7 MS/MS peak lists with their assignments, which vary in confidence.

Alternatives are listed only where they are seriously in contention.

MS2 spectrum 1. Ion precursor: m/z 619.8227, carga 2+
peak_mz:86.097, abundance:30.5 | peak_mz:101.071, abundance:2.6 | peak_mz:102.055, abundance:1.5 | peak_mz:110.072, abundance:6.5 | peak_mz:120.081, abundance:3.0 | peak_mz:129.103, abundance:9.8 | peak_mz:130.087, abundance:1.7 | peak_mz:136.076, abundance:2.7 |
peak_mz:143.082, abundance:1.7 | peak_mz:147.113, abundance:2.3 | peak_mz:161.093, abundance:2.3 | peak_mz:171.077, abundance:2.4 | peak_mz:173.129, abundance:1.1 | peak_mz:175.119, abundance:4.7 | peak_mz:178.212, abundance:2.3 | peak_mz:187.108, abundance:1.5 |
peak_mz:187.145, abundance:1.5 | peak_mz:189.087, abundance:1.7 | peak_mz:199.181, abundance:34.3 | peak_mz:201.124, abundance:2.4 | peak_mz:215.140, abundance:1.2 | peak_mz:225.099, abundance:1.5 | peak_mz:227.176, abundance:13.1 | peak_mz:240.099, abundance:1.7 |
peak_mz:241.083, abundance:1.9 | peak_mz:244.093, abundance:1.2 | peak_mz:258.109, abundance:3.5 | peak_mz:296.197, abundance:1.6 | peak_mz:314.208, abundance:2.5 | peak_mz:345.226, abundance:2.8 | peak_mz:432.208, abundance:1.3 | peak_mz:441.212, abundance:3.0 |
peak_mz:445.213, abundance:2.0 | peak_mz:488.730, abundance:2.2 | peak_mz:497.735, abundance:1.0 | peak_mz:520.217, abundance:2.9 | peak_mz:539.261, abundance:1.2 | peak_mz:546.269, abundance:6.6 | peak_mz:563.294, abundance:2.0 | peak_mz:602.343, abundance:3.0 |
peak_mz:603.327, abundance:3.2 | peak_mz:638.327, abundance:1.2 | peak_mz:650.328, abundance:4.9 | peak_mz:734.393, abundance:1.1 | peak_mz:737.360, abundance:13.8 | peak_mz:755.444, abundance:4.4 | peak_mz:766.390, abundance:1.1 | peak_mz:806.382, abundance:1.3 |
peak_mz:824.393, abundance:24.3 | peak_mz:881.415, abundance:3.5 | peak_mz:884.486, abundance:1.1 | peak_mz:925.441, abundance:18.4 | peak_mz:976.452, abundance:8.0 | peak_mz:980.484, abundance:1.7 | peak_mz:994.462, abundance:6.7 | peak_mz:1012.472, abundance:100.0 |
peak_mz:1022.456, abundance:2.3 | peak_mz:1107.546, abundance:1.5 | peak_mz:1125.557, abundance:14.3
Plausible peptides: unknown

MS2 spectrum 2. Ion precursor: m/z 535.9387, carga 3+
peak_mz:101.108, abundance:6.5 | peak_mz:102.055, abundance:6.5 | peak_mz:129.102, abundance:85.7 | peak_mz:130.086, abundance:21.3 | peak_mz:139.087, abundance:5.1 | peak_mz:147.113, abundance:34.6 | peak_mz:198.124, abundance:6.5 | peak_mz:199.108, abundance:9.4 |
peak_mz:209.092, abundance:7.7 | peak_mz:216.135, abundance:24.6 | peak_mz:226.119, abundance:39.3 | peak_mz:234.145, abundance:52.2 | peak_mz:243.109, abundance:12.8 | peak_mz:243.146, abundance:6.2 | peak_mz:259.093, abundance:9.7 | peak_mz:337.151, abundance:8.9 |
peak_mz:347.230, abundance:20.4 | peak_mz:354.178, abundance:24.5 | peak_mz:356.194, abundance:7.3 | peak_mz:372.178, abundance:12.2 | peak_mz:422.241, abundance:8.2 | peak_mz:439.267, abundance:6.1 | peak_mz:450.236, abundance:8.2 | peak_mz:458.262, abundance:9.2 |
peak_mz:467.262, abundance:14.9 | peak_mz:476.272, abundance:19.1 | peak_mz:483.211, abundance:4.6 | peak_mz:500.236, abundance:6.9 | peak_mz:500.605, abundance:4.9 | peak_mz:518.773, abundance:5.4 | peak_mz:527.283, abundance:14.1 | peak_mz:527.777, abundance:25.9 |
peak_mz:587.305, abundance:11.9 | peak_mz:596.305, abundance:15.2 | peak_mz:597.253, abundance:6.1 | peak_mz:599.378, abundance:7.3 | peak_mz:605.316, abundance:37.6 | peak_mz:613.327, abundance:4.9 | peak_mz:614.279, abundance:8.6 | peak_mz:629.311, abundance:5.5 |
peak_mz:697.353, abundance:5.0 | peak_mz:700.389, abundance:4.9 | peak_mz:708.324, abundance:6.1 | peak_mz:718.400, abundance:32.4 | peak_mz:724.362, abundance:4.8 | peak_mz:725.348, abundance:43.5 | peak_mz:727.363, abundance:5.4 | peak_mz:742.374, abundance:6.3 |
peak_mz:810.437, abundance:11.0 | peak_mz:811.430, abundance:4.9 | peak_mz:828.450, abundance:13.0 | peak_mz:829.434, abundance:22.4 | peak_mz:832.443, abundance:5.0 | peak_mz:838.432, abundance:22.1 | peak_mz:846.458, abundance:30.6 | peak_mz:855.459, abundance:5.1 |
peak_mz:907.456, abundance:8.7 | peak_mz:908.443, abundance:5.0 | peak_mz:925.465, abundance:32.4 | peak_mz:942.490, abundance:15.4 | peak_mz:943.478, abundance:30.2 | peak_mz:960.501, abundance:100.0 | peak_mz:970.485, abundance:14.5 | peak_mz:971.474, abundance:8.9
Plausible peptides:
1. KSELEIY(ph)ITSKSK	strong, 90%
2. KSELEIYIT(ph)SKSK	very weak, 5%
The peaks do not settle the modification site.
Elemental formula: C68H117N16O26P | Matched intensity: 26% | Order not shown by the fragments: K1-S2, E3-L4, Y7-K11
Marked peaks under the best match: 129.102 = y1-H2O; 234.145 = y2; 147.113 = y1; 216.135 = b2; 130.086 = y1-NH3; 587.305 = b5; 199.108 = b2-NH3; 458.262 = b4; 614.279 = b10-NH3^2; 101.108 = a1; 102.055 = imm. E; 198.124 = b2-H2O; 700.389 = b6

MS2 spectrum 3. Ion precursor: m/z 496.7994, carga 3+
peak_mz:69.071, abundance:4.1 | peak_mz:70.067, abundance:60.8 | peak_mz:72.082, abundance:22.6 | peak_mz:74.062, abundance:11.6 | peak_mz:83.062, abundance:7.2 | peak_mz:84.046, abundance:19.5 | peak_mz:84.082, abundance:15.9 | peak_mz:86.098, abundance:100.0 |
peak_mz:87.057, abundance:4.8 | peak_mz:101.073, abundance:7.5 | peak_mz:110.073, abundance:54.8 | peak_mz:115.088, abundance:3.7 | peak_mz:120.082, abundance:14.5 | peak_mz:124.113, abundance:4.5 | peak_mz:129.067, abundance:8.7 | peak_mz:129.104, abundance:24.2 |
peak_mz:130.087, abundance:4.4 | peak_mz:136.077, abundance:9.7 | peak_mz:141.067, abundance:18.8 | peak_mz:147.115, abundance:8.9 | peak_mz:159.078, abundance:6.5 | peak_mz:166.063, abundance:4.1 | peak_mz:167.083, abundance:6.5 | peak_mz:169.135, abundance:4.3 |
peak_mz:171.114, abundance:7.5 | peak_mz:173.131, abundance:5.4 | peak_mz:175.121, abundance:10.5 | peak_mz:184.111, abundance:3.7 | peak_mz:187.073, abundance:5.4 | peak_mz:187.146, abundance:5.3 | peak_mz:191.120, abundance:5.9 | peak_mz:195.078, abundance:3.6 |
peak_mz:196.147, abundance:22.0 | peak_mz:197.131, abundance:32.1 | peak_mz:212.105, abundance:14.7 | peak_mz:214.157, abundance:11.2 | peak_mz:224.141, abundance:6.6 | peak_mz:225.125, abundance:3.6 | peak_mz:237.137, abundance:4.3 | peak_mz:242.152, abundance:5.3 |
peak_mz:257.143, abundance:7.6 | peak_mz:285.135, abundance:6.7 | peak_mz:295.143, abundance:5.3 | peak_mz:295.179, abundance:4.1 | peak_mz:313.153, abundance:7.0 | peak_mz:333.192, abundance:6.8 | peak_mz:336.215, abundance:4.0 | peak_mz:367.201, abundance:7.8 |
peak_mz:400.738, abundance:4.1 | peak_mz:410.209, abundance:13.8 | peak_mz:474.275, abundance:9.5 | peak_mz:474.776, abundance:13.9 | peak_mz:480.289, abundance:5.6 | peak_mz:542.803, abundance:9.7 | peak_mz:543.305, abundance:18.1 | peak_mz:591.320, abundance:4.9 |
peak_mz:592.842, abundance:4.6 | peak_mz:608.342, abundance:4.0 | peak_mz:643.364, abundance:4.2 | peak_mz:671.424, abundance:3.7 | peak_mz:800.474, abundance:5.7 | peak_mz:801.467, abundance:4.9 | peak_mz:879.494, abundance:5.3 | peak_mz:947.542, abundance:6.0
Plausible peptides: unassigned

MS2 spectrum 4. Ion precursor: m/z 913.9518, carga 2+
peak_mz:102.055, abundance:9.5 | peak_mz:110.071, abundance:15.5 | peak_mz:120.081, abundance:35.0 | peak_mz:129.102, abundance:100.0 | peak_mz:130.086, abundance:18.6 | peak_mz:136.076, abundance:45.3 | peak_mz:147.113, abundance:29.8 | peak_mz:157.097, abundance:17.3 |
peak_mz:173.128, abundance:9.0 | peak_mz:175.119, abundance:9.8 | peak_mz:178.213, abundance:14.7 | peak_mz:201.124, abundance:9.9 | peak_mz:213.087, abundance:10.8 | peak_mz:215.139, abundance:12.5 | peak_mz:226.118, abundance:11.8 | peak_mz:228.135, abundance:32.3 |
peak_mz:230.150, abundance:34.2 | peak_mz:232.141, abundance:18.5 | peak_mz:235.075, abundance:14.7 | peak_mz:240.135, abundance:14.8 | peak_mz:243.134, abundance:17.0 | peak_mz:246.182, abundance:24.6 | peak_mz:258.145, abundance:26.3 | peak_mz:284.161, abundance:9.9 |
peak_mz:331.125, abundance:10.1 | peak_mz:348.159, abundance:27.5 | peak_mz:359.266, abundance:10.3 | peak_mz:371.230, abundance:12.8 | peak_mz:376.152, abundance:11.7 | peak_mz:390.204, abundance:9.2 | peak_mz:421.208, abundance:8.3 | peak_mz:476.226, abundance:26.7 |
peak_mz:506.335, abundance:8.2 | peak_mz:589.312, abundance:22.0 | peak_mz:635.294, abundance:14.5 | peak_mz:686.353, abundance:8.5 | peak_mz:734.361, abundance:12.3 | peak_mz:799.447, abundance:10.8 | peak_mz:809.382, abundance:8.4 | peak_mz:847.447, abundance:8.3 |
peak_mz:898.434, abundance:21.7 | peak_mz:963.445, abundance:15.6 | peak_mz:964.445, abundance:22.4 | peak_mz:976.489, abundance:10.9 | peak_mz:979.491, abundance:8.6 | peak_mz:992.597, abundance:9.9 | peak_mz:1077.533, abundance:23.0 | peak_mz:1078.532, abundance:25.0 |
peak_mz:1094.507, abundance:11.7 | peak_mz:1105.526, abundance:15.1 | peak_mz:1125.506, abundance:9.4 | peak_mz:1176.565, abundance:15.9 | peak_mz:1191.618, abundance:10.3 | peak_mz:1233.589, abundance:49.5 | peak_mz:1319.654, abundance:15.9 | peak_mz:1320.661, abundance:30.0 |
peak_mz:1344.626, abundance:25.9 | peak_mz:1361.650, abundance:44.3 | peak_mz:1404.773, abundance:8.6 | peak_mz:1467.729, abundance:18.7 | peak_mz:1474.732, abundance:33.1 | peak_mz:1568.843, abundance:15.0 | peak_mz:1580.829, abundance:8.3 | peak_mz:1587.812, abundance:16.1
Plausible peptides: none found

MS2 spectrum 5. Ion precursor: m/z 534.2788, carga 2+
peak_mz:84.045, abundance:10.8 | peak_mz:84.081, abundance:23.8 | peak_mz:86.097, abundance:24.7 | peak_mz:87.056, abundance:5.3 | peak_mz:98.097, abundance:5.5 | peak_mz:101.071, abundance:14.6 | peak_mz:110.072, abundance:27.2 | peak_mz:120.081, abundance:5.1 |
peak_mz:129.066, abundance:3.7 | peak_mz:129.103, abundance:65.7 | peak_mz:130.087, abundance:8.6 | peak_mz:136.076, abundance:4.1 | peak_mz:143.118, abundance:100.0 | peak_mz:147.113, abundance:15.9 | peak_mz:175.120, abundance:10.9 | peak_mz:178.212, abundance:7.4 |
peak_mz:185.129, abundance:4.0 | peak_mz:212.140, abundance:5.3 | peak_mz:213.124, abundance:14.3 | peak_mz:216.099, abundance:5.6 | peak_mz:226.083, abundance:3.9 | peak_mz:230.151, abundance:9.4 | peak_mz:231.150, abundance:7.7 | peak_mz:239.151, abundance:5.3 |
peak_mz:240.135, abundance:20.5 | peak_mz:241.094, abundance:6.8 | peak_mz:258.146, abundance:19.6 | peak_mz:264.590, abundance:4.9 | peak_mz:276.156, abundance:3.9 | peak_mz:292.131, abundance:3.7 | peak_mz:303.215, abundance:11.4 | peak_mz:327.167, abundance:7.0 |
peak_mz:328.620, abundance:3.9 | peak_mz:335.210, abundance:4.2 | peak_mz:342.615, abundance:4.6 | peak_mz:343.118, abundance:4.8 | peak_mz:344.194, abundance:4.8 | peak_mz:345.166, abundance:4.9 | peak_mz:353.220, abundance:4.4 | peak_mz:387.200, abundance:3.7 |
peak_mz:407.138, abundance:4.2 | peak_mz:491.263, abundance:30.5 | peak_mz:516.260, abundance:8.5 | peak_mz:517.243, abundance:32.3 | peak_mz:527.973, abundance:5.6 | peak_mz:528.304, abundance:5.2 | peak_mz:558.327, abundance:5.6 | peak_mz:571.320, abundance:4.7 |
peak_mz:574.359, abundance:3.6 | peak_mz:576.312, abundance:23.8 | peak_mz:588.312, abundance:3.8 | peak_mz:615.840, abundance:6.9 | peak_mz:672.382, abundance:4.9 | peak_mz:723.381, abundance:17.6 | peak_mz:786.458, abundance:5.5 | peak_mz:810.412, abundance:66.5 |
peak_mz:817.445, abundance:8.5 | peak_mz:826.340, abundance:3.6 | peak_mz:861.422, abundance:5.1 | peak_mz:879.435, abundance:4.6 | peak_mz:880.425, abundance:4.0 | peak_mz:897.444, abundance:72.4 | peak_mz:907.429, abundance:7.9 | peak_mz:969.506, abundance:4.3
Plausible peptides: unknown

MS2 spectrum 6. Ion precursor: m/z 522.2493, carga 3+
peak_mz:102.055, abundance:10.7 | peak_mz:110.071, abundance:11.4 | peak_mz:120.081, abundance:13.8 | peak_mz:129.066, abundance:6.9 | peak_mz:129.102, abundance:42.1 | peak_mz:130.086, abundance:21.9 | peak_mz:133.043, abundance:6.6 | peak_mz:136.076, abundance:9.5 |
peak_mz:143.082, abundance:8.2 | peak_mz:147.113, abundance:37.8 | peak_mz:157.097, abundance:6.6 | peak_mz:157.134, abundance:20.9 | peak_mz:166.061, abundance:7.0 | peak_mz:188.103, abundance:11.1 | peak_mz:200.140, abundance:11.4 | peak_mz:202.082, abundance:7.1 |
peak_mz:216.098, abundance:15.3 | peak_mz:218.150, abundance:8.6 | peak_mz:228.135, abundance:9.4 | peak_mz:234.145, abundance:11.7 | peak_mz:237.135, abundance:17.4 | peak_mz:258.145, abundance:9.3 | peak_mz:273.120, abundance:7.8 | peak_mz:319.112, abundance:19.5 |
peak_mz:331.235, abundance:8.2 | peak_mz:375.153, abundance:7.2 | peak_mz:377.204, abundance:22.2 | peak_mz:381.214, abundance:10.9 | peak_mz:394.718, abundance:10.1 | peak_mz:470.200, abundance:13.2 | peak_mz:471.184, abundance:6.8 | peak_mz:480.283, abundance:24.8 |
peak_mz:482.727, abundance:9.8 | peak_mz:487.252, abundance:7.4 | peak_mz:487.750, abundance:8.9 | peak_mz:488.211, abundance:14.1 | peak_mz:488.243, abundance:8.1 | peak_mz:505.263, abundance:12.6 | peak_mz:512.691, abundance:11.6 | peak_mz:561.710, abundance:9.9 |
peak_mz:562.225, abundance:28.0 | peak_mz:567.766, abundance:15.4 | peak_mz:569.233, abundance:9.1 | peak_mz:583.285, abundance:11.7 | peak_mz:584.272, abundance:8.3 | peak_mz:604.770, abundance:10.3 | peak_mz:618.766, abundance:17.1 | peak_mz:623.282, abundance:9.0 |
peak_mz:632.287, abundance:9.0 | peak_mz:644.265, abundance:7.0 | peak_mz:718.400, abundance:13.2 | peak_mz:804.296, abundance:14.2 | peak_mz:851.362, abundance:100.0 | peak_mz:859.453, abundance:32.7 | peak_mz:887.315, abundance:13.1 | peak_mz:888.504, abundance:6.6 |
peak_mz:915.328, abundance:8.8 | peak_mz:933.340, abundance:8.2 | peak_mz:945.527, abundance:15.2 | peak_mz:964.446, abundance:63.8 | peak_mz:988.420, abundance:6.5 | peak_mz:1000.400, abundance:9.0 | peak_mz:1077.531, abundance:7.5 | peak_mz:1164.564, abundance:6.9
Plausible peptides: no confident match

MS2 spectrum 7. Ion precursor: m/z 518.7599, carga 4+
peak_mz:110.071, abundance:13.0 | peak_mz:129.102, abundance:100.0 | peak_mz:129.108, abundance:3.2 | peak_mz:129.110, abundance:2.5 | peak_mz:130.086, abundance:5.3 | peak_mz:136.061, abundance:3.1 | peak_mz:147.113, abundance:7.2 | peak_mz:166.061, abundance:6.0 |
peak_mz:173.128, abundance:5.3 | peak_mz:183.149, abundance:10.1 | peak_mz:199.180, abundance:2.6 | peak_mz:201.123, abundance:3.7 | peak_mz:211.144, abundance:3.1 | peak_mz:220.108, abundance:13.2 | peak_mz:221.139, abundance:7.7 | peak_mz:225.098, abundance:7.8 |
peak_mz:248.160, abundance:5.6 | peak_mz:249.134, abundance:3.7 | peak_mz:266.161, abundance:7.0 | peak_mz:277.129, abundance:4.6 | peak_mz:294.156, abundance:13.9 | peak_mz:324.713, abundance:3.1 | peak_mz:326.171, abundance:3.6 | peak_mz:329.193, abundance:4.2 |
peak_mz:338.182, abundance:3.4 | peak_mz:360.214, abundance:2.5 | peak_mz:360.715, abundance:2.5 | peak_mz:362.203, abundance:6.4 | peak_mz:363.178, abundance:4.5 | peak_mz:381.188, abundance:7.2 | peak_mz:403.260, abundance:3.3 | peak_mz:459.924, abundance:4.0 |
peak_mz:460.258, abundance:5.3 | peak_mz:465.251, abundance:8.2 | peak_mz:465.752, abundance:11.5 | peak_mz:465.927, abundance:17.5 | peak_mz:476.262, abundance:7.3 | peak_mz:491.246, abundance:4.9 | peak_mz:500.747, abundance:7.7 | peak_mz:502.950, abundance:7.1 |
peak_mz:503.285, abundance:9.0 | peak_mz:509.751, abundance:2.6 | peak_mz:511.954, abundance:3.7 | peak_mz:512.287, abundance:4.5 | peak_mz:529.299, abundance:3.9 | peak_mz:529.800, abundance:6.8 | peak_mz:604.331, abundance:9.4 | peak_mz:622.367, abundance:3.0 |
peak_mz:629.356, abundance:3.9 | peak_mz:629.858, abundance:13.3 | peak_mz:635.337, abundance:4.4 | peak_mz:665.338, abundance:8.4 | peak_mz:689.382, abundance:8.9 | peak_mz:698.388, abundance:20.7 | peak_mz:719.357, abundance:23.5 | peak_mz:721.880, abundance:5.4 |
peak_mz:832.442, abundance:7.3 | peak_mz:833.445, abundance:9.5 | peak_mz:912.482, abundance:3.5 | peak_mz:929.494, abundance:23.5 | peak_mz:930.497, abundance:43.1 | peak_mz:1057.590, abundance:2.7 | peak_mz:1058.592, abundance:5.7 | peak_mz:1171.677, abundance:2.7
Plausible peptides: not identified

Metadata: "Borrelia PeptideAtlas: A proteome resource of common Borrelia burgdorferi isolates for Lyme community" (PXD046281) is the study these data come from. Biological source: Borreliella burgdorferi.